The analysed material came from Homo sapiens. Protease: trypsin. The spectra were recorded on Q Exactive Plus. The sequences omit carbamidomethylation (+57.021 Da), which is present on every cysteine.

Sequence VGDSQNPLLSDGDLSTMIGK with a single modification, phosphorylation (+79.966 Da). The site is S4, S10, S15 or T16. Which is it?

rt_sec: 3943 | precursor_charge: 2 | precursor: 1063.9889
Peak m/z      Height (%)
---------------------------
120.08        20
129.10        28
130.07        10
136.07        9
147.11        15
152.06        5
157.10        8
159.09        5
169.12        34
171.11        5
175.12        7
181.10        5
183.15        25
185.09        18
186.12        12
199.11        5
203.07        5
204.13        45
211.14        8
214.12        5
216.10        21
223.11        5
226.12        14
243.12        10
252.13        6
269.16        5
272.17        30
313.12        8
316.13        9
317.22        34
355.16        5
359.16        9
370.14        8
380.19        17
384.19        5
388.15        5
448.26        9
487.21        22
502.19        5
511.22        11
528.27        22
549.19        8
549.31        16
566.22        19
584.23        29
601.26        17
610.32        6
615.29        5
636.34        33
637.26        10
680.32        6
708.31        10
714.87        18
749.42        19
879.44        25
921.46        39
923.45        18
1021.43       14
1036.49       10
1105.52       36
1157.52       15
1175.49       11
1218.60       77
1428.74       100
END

S10 accounts for y6 at 636.34, y7 at 749.42 and y9 at 921.46, which S15 cannot do. Agreement with b4 at 359.16, b5 at 487.21 and b6 at 601.26 is found for S10 but not for S4. S10 fits y6 at 636.34, y7 at 749.42 and y9 at 921.46; the alternative, T16, fails to. S10 is the modified position, so the peptide reads VGDSQNPLLS[Phospho]DGDLSTMIGK.

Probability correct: 99%
Peak identities:
a2: 129.10
y1: 147.11
b2: 157.10
int(IG): 171.11
int(PL-CO): 183.15
y2-H2O: 186.12
int(DS): 203.07
y2: 204.13
int(PL): 211.14
int(SQ): 216.10
y3: 317.22
b4: 359.16
int(GDSQ): 388.15
y4: 448.26
b5: 487.21
y5: 549.31
b6-NH3: 584.23
b6: 601.26
y6: 636.34
y14-H3PO4²⁺: 714.87
y7: 749.42
y17-H3PO4²⁺: 879.44
y9: 921.46
y10: 1036.49
y11-H3PO4: 1105.52
y12-H3PO4: 1218.60
y14-H3PO4: 1428.74